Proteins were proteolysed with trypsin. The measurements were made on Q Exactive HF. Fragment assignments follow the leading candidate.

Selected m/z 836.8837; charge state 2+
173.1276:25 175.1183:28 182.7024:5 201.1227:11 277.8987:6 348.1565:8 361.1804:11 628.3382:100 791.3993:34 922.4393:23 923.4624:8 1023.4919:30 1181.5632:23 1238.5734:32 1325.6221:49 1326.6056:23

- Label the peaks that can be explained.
  y1 175.1183 | y3 361.1804 | y6 628.3382 | y7 791.3993 | y8 922.4393 | y9 1023.4919 | y11 1181.5632 | y12 1238.5734 | y13 1325.6221 | b2 201.1227 | b3 348.1565 | a2 173.1276

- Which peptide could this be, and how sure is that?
  TVM[Oxidation]SGGTTMYPGIADR
ID confidence: 99%

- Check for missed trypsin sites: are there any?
  Zero missed sites.